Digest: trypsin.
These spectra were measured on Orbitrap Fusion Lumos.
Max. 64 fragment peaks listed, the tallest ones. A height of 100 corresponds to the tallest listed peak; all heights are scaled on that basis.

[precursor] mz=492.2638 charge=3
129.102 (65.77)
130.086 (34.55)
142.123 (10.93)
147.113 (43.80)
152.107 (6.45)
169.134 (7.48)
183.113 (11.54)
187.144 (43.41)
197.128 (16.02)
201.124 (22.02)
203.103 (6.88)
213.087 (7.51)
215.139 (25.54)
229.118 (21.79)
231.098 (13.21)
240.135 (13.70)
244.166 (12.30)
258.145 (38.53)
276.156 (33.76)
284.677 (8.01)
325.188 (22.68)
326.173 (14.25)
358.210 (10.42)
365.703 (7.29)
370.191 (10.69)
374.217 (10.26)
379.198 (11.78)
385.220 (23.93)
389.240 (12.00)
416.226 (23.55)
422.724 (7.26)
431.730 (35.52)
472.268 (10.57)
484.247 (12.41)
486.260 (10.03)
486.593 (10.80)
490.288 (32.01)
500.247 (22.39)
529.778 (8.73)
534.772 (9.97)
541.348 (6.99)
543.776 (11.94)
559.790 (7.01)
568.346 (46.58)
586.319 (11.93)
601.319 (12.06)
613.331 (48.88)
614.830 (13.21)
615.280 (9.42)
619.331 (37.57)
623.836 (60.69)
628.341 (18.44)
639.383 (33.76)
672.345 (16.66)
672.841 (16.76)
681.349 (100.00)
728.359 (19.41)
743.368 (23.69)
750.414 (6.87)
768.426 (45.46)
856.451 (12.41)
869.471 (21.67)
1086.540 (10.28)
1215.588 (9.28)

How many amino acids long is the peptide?
The peptide is 12 residues long.

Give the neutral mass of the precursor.
Take the m/z, subtract 1.00728, multiply what remains by 3, and you get 1473.770 Da.

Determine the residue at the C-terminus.
K (lysine).

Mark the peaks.
147.113 = y1 | 276.156 = y2 | 389.240 = y3 | 490.288 = y4 | 619.331 = y5 | 374.217 = y6²⁺ | 431.730 = y7²⁺ | 623.836 = y10²⁺ | 416.226 = y10³⁺ | 681.349 = y11²⁺ | 229.118 = b2 | 613.331 = b5 | 728.359 = b6 | 856.451 = b7 | 1086.540 = b9 | 543.776 = b9²⁺ | 129.102 = y1-H2O | 130.086 = y1-NH3 | 258.145 = y2-H2O | 601.319 = y5-H2O | 365.703 = y6-NH3²⁺ | 422.724 = y7-H2O²⁺ | 614.830 = y10-H2O²⁺ | 672.345 = y11-H2O²⁺ | 672.841 = y11-NH3²⁺ | 484.247 = b8-H2O²⁺ | 534.772 = b9-H2O²⁺ | 201.124 = a2 | 486.260 = precursor-H2O³⁺ | 486.593 = precursor-NH3³⁺ | 187.144 = internal TL-CO | 197.128 = internal TL-H2O | 203.103 = internal ET-CO | 213.087 = internal ET-H2O | 215.139 = internal TL | 231.098 = internal ET | 385.220 = internal DLR | 500.247 = internal DLRD

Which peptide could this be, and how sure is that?
1. LDLRDDKETLEK	0.99